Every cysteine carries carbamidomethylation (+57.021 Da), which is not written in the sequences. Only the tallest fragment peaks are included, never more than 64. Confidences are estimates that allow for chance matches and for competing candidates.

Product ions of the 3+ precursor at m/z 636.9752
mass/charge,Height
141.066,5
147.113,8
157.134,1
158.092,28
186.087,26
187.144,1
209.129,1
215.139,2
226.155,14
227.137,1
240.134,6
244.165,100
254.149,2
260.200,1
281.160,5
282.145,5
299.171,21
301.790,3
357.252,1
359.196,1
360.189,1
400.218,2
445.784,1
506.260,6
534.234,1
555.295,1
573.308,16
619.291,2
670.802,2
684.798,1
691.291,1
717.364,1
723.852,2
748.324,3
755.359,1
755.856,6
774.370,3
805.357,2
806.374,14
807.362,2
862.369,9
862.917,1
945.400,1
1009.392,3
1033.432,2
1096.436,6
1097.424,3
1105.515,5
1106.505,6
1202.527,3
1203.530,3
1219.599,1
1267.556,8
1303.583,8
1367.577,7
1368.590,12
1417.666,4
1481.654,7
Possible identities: {"NALTGLSM[Oxidation]GGGKGGADFDPK": "90%"}
Molecular formula: C80H129N23O29S | Calculated monoisotopic mass: 1907.9047 Da | Precursor mass error: -0.5 ppm | Intensity explained: 61% | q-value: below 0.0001 | Protein: Glutamate dehydrogenase (SMACR_07546, A0A8S9A0U9) | Protein positions: 103-122 | Order not fixed by the main ion series: N1-A2, G5-M8, G9-K12, G13-D16
Marked peaks: {"y2": 244.165, "a2": 158.092, "b2": 186.087, "b3": 299.171, "y2-H2O": 226.155, "y8": 806.374, "y1": 147.113, "y4": 506.260, "b3-NH3": 282.145, "y12": 1105.515, "b3-H2O": 281.160, "internal LT": 215.139, "b4": 400.218, "y3": 359.196, "internal LT-CO": 187.144, "y16^2": 755.359, "y2-NH3": 227.137}

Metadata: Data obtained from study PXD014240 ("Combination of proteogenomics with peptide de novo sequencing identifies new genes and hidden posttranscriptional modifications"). The sample was prepared from Sordaria macrospora. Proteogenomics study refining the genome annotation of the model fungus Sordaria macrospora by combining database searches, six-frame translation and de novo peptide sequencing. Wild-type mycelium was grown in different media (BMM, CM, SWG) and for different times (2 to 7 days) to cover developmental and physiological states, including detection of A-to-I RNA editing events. Sample conditions: strain: R19027 (wild type); genotype: wild type; genome: PRJNA391581; material: mycelium; time: 7 days; medium: BMM liquid medium; method: trypsin digestion, pH 8. Enzymatic digestion was performed using trypsin.